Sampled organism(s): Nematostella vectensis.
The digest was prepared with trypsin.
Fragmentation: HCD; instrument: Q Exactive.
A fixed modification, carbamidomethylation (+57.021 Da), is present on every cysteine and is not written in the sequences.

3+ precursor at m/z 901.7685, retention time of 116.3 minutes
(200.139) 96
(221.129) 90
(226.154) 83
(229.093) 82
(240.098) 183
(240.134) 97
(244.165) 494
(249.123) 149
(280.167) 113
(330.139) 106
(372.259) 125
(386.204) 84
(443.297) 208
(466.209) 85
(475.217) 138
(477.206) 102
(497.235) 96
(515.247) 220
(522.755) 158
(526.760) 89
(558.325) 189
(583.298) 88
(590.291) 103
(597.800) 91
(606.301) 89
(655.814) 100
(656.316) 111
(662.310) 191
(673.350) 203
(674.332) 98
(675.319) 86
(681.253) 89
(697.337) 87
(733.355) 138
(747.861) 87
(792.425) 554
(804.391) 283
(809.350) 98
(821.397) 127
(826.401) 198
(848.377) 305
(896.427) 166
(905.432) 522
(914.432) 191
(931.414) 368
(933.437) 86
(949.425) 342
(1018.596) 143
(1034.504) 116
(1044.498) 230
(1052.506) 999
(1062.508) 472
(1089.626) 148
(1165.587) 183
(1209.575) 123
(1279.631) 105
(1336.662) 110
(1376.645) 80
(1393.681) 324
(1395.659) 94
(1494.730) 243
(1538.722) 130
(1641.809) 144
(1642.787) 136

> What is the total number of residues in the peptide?
Residues: 24.

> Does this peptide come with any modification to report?
Modified: yes (acetylation on the N-terminus).

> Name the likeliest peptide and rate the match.
(+42.01)-SQKEFADTIFTGGNIFTMDDAKPK [near certain, 99%]

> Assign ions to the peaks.
| m/z | ion |
|---|---|
| 244.165 | y2 |
| 372.259 | y3 |
| 443.297 | y4 |
| 558.325 | y5 |
| 673.350 | y6 |
| 804.391 | y7 |
| 905.432 | y8 |
| 1052.506 | y9 |
| 526.760 | y9^2+ |
| 1165.587 | y10 |
| 583.298 | y10^2+ |
| 1279.631 | y11 |
| 1336.662 | y12 |
| 1393.681 | y13 |
| 697.337 | y13^2+ |
| 1494.730 | y14 |
| 747.861 | y14^2+ |
| 1641.809 | y15 |
| 821.397 | y15^2+ |
| 386.204 | b3 |
| 515.247 | b4 |
| 662.310 | b5 |
| 733.355 | b6 |
| 848.377 | b7 |
| 949.425 | b8 |
| 475.217 | b8^2+ |
| 1062.508 | b9 |
| 1209.575 | b10 |
| 655.814 | b11^2+ |
| 1538.722 | b14 |
| 826.401 | b15^2+ |
| 226.154 | y2-18 |
| 656.316 | y6-17 |
| 1034.504 | y9-18 |
| 1376.645 | y13-17 |
| 240.098 | b2-18 |
| 497.235 | b4-18 |
| 249.123 | b4-18^2+ |
| 931.414 | b8-18 |
| 466.209 | b8-18^2+ |
| 1044.498 | b9-18 |
| 522.755 | b9-18^2+ |
| 675.319 | b12-18^2+ |
| 200.139 | AK internal |
| 229.093 | GGN internal |
| 330.139 | TGGN internal |